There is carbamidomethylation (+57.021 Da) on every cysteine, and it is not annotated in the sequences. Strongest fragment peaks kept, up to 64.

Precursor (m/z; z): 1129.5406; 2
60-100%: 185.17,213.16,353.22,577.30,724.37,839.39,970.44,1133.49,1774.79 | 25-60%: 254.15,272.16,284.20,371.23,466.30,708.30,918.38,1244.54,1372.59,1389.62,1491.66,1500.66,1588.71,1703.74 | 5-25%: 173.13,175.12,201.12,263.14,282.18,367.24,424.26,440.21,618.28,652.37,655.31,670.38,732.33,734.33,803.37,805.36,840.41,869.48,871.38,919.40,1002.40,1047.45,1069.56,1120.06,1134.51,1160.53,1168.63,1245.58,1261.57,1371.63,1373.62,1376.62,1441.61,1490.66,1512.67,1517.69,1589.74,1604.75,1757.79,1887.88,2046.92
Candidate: VLASIADAQQQYMDFKGEMI
Confidence in the match: 0.99
Calculated mass: 2257.0759 Da; Mass error: -4.1 ppm; Explained intensity: 66%; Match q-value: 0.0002; Measured neutral mass: 2257.067 Da; Order not shown by the fragments: V1-L2, K16-E18, M19-I20
Assignments: 173.13: internal SI-CO, 185.17: a(2), 201.12: internal SI, 213.16: b(2), 254.15: internal LAS-H2O, 263.14: y(2), 272.16: internal LAS, 284.20: b(3), 353.22: b(4)-H2O, 371.23: b(4), 466.30: b(5)-H2O, 577.30: y(5), 652.37: b(7)-H2O, 670.38: b(7), 724.37: y(6), 839.39: y(7), 869.48: b(9), 970.44: y(8), 1133.49: y(9), 1244.54: y(10)-NH3, 1261.57: y(10), 1371.63: y(11)-H2O, 1372.59: y(11)-NH3, 1389.62: y(11), 1500.66: y(12)-NH3, 1517.69: y(12), 1588.71: y(13), 1703.74: y(14), 1774.79: y(15), 1887.88: y(16)

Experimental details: The sample was sourced from Segatella baroniae B14. The proteins had been digested by trypsin. Acquisition: HCD on Q Exactive HF.